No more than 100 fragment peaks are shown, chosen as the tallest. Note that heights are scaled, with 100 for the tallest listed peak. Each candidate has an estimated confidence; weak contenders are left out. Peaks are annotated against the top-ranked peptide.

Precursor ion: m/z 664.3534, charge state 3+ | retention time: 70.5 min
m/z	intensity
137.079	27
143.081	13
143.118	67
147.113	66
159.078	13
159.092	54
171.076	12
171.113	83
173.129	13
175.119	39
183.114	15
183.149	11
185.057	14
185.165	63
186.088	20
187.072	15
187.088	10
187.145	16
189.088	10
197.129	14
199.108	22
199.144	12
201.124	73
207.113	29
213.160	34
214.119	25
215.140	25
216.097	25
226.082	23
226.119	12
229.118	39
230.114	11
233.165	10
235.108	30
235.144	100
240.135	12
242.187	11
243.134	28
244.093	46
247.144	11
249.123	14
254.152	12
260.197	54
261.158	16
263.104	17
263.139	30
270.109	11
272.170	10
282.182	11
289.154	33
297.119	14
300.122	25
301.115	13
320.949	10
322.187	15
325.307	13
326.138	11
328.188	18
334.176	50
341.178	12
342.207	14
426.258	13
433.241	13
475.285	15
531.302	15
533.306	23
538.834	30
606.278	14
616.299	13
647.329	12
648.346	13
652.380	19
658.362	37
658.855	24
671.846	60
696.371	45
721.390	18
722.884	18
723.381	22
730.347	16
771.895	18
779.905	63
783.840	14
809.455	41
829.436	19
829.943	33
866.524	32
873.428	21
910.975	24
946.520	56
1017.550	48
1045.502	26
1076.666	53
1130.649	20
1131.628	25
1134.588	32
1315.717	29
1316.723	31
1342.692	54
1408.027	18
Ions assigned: 147.113 [y1], 260.197 [y2], 533.306 [y4], 696.371 [y5], 809.455 [y6], 946.520 [y7], 1017.550 [y8], 1130.649 [y9], 1315.717 [y12], 658.362 [y12(2+)], 722.884 [y13(2+)], 779.905 [y14(2+)], 829.436 [y15(2+)], 910.975 [y16(2+)], 171.113 [b2], 334.176 [b3], 433.241 [b4], 648.346 [b13(2+)], 242.187 [y2-H2O], 143.118 [a2], 186.088 [int GGA], 226.082 [int EGG-H2O], 244.093 [int EGG], 301.115 [int NEG], 322.187 [int LAH], 159.092 [imm(W)], 723.381 [y13(2+) M+1], 829.943 [y15(2+) M+1], 1316.723 [y12 M+1]
Putative peptide: VAYVNEGGALAHLYSWLK
Reliability: almost certain, 99%
Calculated mass: 1990.0312 Da
Bonds covered: 13 of 17
Precursor neutral mass: 1990.038 Da

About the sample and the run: The proteins were cleaved with trypsin. The peptide ions were fragmented by HCD.